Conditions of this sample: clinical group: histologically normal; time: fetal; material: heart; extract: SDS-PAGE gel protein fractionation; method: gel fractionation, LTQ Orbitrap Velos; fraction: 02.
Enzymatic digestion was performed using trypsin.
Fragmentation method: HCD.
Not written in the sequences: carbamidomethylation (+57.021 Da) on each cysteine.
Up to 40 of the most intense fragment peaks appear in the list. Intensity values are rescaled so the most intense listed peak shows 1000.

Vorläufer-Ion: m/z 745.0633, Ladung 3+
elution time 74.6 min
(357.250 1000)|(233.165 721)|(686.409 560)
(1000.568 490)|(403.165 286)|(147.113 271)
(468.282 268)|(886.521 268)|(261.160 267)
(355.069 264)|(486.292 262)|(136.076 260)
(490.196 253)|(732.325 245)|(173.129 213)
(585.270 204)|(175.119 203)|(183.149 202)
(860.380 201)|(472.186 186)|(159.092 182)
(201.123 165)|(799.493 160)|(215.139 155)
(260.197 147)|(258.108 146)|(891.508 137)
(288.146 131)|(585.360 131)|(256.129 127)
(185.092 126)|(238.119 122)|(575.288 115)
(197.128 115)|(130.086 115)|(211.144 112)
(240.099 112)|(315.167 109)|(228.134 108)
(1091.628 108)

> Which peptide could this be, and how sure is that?
  IFPSAM(+15.99)SIEQINSLTVEPLK - 99%

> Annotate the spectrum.
y3 = 357.250 | a2 = 233.165 | y6 = 686.409 | y9 = 1000.568 | internal PSAM(+15.99) = 403.165 | y1 = 147.113 | y4-H2O = 468.282 | y8 = 886.521 | b2 = 261.160 | y4 = 486.292 | internal PSAM(+15.99)S = 490.196 | internal SI-CO = 173.129 | internal PL-CO = 183.149 | internal SI = 201.123 | y7 = 799.493 | internal LT = 215.139 | y2 = 260.197 | internal EQ = 258.108 | y5 = 585.360 | internal PSA = 256.129 | internal PS = 185.092 | internal PSA-H2O = 238.119 | internal LT-H2O = 197.128 | y1-NH3 = 130.086 | internal PL = 211.144 | internal EQ-H2O = 240.099 | internal INS = 315.167 | internal IN = 228.134